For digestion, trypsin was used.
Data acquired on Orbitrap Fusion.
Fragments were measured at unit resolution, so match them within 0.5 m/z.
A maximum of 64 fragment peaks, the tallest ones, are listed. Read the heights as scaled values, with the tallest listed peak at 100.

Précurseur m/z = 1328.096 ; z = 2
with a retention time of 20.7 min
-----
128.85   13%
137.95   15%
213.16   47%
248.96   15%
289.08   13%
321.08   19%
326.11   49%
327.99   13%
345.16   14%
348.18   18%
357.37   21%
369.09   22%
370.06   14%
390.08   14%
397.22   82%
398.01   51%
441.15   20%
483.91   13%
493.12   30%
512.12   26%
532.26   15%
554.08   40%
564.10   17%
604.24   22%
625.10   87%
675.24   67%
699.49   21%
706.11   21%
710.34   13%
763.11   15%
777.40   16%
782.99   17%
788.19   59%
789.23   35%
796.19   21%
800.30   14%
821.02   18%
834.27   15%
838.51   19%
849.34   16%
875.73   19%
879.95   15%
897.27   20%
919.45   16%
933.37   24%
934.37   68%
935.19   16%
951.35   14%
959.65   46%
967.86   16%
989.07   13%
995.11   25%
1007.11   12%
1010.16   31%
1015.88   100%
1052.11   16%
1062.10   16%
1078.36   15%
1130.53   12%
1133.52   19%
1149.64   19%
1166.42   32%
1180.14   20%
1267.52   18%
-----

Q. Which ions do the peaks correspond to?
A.
* 321.08 = y(3)
* 326.11 = b(3)
* 441.15 = b(4)
* 493.12 = y(5)
* 554.08 = b(5)
* 564.10 = y(6)
* 625.10 = b(6)
* 706.11 = y(8)
* 763.11 = y(9)
* 788.19 = b(7)
* 789.23 = b(7) 13C
* 933.37 = y(11)-H2O
* 934.37 = y(20)++
* 951.35 = y(11)
* 1015.88 = y(21)++
* 1166.42 = y(13)

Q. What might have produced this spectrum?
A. IDPDLAYPC[+57.0215]TSGQANTSTGAAADGSSK
P(correct): 99%

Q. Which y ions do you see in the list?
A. y3, y5, y6, y8, y9, y11, y13, y20 and y21.

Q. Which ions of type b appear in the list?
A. b3, b4, b5, b6 and b7.